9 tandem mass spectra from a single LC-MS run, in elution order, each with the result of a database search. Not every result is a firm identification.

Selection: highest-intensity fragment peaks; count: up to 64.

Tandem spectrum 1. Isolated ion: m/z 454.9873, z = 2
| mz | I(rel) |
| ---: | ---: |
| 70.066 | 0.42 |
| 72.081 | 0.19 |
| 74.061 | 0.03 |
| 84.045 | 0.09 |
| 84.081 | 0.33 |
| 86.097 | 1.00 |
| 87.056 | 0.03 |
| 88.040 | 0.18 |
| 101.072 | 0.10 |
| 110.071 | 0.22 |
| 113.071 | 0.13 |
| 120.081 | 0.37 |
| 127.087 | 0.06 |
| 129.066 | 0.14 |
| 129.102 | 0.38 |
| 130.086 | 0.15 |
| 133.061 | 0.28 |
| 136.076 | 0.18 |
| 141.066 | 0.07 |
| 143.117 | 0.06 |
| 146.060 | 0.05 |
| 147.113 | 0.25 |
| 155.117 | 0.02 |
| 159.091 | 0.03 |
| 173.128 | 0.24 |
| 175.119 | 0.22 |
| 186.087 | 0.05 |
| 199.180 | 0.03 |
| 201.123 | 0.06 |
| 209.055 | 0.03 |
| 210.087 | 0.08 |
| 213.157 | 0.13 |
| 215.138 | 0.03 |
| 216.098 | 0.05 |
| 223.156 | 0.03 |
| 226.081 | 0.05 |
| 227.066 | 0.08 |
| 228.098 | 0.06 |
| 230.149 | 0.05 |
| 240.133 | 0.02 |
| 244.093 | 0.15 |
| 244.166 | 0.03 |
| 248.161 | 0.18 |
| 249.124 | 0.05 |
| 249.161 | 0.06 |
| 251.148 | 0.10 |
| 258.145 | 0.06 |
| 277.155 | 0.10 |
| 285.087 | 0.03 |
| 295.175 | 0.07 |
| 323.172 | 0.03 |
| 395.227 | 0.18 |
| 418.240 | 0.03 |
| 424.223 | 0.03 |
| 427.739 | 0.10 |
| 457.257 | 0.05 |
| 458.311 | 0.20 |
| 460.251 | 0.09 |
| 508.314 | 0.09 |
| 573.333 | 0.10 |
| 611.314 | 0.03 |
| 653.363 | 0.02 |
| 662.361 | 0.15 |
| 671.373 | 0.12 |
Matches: no confident match
Observed mass: 907.960 Da

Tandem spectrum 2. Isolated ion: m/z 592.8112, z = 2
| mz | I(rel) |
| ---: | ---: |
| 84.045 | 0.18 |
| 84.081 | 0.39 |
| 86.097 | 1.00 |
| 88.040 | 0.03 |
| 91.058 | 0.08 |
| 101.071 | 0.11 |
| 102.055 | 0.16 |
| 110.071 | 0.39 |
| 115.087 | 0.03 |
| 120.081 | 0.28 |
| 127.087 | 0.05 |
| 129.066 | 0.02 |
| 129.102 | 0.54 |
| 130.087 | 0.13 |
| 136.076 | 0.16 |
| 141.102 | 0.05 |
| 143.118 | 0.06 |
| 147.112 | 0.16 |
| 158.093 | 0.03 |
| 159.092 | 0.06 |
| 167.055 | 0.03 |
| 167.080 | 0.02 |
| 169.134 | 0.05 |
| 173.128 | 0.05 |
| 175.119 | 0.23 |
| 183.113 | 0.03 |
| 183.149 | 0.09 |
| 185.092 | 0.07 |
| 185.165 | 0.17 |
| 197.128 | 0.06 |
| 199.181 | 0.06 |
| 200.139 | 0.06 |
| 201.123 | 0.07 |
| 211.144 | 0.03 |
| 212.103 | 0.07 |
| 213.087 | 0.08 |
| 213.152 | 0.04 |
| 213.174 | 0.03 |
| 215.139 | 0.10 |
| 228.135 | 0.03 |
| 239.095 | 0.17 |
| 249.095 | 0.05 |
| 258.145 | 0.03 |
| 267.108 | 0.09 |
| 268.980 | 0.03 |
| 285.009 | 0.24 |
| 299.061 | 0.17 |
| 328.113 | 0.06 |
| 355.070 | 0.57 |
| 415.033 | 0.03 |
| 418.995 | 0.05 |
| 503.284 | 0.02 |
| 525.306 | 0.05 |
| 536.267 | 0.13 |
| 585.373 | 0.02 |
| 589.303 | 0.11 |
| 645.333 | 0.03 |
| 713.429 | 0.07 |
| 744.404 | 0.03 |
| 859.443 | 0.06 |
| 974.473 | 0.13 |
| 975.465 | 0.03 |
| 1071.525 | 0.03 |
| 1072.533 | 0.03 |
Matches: {"IPDDIQNLEK": "75%"}
Observed mass: 1183.608 Da
Peak identities: 86.097: imm L/I, 129.102: y1-H2O, 84.081: imm K-NH3, 84.045: imm E-H2O, 147.112: y1, 102.055: imm E, 536.267: y9++, 974.473: y8, 130.087: y1-NH3, 101.071: imm Q, 183.149: a2, 328.113: internal-PDD, 859.443: y7, 211.144: b2, 258.145: y2-H2O, 88.040: imm D, 1072.533: y9 iso1, 1071.525: y9, 503.284: y4

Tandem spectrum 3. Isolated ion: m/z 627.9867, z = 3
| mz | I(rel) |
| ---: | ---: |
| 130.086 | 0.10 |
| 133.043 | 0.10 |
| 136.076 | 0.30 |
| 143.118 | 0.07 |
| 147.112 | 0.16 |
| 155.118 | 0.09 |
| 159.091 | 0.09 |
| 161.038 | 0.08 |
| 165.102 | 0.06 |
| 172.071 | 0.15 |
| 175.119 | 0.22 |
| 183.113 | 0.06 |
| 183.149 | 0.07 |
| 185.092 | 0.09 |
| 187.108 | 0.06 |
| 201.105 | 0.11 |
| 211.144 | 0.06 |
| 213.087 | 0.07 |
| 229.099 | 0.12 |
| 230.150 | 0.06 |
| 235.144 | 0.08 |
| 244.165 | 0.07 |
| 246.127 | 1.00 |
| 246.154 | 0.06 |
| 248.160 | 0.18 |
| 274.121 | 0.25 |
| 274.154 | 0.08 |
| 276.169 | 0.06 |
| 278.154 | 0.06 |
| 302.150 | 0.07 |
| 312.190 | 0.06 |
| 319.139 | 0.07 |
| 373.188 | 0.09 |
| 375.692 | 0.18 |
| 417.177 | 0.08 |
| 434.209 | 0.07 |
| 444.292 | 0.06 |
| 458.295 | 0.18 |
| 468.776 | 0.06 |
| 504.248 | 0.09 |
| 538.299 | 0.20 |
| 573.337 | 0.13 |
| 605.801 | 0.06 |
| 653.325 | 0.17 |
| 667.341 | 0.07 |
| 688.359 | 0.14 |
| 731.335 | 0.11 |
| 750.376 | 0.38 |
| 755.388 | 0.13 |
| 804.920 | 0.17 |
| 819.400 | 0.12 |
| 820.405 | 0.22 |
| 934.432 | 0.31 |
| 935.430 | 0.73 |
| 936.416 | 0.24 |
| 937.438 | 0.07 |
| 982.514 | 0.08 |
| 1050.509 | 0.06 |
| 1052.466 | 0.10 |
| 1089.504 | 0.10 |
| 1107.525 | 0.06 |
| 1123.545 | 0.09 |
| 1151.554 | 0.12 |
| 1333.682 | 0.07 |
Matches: {"C[+57.0215]IVYNRPGSEFTPLTK": "90%"}
Modified residues: carbamidomethylation on C1 | Calculated mass: 1880.9455 Da | Precursor mass error: -3.8 ppm | Intensity explained: 31% | Backbone bonds with an ion: 5 of 15 | Taxon: Dreissena polymorpha | Observed mass: 1880.938 Da
Peak identities: 246.127: a2, 136.076: imm Y, 274.121: b2, 248.160: y2, 458.295: y4, 804.920: y14++, 147.112: y1, 755.388: y13++, 133.043: a1, 130.086: y1-NH3, 373.188: b3, 312.190: internal-TPL, 230.150: y2-H2O

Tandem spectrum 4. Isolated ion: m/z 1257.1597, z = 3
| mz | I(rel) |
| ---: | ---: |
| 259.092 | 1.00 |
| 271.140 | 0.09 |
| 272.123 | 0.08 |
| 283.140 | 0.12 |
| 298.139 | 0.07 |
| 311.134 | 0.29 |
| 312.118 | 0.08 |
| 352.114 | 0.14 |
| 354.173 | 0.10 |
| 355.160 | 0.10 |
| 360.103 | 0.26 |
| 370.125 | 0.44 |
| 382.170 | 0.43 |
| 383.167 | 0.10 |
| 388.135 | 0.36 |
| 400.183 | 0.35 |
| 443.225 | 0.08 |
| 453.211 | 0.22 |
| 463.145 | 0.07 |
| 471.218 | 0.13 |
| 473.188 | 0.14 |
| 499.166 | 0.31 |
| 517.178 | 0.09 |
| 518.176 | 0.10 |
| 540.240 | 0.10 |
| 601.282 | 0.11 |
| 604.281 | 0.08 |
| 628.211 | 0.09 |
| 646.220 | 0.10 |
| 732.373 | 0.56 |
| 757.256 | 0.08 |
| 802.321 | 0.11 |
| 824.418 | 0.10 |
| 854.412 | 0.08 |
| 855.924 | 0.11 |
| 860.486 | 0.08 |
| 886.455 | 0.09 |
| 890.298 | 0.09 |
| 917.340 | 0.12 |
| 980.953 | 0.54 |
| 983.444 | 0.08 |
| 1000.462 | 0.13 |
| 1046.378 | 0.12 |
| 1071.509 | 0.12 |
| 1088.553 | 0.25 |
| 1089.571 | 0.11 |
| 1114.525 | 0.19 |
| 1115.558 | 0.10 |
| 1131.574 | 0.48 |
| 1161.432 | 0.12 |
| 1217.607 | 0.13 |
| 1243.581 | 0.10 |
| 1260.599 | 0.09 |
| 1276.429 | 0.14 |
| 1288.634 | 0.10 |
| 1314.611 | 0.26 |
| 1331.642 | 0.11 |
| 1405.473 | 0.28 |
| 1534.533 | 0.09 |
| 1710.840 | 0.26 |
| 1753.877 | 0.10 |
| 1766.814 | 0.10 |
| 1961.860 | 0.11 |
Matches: unknown
Observed mass: 3768.457 Da

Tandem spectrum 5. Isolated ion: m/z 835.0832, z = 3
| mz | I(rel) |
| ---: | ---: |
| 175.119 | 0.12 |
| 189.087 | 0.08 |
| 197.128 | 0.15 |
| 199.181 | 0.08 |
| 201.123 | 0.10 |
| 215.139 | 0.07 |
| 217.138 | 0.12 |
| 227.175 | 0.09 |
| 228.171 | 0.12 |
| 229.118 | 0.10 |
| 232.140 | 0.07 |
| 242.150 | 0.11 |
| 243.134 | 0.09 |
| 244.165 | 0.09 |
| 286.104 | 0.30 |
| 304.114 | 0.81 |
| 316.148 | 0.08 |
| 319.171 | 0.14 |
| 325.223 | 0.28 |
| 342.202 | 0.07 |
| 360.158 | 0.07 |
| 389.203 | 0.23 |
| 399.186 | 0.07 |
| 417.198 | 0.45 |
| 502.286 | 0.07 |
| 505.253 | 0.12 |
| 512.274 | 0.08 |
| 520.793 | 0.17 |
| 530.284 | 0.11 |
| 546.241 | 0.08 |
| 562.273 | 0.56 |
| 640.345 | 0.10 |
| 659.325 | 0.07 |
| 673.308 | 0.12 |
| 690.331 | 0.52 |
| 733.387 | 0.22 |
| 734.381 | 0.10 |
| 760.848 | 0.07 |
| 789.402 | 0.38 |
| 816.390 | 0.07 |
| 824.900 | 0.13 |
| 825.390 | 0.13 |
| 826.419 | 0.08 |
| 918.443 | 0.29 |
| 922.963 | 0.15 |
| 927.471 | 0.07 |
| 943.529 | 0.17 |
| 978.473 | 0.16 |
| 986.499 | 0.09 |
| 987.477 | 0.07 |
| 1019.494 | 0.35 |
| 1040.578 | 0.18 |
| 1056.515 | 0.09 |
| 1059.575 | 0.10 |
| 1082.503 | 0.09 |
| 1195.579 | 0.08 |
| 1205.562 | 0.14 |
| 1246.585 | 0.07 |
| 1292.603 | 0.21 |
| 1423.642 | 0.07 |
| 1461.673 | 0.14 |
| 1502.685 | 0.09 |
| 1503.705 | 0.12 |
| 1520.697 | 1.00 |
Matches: unknown
Observed mass: 2502.228 Da

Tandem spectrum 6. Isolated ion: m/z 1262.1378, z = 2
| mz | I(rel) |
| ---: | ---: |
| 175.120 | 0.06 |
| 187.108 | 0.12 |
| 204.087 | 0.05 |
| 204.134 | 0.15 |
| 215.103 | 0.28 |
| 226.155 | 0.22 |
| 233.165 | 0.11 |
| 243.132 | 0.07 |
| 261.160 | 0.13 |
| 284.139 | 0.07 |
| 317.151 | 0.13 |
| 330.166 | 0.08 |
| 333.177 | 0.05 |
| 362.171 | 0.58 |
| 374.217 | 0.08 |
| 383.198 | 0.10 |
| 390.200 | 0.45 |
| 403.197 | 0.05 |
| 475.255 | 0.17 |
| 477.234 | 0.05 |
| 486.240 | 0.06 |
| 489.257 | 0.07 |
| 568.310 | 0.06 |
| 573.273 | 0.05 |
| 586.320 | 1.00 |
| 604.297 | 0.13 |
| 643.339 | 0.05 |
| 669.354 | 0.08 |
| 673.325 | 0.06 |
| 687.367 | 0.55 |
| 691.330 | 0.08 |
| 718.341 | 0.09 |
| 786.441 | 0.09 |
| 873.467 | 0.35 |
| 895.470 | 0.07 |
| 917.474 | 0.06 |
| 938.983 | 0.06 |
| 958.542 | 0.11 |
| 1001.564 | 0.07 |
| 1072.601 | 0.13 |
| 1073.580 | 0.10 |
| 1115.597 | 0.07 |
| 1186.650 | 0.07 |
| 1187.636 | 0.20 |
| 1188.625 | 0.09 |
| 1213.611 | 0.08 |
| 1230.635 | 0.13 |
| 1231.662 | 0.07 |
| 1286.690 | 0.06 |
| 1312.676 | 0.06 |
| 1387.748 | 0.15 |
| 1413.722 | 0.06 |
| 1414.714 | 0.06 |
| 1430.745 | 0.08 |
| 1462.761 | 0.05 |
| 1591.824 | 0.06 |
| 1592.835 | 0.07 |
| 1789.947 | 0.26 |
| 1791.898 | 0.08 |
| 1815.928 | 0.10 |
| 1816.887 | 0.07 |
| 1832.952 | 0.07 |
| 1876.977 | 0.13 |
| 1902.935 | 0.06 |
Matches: no reliable match
Observed mass: 2522.261 Da

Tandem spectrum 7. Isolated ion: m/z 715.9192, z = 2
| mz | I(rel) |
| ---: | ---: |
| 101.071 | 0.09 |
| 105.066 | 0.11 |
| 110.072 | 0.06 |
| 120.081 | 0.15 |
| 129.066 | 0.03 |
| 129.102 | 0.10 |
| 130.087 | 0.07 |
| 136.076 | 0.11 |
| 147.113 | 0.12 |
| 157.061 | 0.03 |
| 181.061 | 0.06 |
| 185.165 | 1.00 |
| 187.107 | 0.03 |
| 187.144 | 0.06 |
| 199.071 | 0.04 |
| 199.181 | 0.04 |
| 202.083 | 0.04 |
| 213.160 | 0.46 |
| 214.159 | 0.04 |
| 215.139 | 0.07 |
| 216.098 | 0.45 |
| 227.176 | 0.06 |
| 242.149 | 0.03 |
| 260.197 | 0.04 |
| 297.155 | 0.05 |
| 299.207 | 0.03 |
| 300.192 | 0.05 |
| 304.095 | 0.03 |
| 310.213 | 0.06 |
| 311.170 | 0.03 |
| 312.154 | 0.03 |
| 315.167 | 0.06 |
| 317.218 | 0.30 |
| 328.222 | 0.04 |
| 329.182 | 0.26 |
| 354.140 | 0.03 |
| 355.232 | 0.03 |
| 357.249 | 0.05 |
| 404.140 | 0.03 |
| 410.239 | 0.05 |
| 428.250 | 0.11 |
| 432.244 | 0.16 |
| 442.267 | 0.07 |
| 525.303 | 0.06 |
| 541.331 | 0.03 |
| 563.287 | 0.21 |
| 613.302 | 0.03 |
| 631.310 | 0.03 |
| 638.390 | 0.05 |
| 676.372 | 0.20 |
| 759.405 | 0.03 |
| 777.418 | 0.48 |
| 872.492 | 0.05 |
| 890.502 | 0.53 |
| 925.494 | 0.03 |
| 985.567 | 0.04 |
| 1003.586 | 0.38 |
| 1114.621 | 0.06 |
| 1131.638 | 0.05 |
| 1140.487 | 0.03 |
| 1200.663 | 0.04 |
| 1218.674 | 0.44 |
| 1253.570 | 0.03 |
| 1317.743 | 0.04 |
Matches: not identified
Observed mass: 1429.824 Da

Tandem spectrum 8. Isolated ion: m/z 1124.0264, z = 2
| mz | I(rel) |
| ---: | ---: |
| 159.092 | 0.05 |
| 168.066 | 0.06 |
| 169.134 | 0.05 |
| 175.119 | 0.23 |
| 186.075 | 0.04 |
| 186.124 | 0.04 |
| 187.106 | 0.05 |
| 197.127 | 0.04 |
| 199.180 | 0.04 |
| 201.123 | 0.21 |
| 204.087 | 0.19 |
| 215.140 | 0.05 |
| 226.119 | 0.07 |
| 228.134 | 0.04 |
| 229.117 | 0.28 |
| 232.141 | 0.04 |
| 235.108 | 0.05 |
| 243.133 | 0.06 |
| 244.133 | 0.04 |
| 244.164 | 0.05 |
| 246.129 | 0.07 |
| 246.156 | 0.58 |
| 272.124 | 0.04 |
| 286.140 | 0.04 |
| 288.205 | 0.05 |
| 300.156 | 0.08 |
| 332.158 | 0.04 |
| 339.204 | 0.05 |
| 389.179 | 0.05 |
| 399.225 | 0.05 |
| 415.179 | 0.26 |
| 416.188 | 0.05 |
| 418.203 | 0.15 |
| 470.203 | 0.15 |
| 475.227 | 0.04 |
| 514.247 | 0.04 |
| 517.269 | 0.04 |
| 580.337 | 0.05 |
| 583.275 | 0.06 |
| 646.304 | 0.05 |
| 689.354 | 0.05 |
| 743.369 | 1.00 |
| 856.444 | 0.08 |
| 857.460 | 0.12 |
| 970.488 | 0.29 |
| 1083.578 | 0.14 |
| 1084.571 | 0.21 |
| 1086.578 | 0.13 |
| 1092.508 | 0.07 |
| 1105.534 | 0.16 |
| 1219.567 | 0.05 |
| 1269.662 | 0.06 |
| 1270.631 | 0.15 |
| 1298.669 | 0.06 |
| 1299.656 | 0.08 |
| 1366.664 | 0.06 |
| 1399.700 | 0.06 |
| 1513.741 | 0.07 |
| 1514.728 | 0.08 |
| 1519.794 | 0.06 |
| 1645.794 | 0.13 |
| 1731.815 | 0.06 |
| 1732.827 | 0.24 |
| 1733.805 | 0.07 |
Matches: unassigned
Observed mass: 2246.038 Da

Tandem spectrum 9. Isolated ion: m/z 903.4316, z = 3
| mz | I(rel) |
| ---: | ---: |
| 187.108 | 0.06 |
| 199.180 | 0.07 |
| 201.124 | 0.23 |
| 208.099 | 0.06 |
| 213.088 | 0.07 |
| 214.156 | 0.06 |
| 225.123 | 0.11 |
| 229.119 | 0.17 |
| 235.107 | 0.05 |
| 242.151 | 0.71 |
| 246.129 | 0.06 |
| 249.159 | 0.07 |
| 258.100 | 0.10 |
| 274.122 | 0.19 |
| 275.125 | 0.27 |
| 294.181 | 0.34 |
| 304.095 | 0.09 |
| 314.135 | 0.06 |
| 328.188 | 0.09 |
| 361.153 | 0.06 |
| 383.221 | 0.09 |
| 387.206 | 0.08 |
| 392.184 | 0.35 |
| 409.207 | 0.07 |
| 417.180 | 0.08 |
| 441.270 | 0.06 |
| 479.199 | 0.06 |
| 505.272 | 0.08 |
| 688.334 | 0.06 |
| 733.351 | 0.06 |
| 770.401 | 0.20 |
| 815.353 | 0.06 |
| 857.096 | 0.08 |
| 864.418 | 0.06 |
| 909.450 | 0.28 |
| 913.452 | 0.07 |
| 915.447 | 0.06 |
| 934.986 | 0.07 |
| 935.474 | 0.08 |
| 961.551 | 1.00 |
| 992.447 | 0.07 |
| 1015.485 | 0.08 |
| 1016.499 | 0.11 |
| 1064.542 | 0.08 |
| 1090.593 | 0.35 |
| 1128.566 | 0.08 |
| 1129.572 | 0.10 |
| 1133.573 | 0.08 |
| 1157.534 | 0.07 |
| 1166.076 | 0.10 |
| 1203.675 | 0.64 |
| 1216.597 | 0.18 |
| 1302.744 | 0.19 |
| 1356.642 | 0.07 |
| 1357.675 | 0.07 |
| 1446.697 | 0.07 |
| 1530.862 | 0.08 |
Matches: none found
Observed mass: 2707.273 Da

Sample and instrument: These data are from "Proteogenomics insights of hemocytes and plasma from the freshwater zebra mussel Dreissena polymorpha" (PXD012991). The sample was obtained from Dreissena polymorpha. Peptides were generated by digestion with trypsin. Instrument = Q Exactive.